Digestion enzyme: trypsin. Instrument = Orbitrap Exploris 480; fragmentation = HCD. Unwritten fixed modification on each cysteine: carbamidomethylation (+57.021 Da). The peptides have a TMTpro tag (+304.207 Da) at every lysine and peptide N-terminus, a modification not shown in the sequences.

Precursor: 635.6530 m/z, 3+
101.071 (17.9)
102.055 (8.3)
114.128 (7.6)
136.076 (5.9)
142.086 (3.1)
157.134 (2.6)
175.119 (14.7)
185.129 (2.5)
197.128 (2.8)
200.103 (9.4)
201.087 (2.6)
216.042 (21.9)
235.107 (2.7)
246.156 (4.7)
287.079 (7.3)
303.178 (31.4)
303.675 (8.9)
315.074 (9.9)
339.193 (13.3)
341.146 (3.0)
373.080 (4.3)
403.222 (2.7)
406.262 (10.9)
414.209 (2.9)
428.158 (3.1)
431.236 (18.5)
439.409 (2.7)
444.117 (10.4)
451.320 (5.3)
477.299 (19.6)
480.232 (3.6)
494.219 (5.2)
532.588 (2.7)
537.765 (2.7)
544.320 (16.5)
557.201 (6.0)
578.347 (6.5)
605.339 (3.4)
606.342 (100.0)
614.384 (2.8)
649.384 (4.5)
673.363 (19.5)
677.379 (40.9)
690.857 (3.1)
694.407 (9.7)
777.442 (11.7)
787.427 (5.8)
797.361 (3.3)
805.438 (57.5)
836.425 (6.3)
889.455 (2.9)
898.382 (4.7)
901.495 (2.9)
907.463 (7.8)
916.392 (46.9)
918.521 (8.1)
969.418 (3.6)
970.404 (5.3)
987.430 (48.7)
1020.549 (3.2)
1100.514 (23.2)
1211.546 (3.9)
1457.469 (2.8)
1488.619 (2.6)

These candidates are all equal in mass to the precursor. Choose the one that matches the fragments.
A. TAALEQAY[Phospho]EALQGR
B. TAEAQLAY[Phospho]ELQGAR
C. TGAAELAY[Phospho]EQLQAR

The answer is TAEAQLAY[Phospho]ELQGAR, option B. Number of matched b and y ions: 9 for A, 16 for B and 6 for C.

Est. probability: 0.99
What each peak is:
101.071  imm Q
102.055  imm E
136.076  imm Y
157.134  internal-LA-CO
175.119  y1
185.129  internal-LA
200.103  internal-AQ
201.087  internal-AE
216.042  imm Y(ph)
246.156  y2
287.079  internal-AY[Phospho]-CO
303.178  y3
315.074  internal-AY[Phospho]
373.080  internal-Y[Phospho]E
406.262  b1
414.209  y4-NH3
428.158  internal-LAY[Phospho]
431.236  y4
444.117  internal-AY[Phospho]E
477.299  b2
494.219  y8 2+
544.320  y5
557.201  internal-LAY[Phospho]E
578.347  a3
606.342  b3
649.384  a4
673.363  y6
677.379  b4
777.442  a5
787.427  b5-H2O
805.438  b5
898.382  y7-H2O
901.495  b6-NH3
916.392  y7
918.521  b6
969.418  y8-H2O
970.404  y8-NH3
987.430  y8
1100.514  y9
1211.546  y10-NH3